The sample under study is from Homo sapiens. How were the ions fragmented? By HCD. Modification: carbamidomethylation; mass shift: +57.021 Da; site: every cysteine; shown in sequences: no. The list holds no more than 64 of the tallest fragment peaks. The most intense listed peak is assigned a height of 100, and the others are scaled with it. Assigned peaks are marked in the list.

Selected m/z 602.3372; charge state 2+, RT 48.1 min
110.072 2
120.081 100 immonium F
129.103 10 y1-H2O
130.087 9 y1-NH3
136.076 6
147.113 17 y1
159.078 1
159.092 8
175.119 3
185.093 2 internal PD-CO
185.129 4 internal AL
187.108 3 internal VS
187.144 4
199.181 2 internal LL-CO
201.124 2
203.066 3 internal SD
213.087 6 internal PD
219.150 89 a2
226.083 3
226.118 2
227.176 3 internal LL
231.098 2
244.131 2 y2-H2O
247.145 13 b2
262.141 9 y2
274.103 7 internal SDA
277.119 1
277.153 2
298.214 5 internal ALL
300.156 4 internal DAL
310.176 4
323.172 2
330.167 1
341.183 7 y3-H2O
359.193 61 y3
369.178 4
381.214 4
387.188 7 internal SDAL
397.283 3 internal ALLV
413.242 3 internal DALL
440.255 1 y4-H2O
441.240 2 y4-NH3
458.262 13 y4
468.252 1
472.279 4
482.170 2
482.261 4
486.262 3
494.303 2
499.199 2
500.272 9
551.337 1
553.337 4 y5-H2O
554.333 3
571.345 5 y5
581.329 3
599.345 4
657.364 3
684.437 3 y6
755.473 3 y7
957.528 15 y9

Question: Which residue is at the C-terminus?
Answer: Lysine, K.

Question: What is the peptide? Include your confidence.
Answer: FVSDALLVPDK, 0.99

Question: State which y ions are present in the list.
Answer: y1, y2, y3, y4, y5, y6, y7 and y9.

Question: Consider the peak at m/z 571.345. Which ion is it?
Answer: The peak at m/z 571.345 is assigned to y5, which represents the last 5 residues (LVPDK), charge 1+.

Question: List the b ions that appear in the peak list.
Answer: b2.

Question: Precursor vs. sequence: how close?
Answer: Compared with the calculated m/z (602.3346), the error amounts to +4.3 ppm.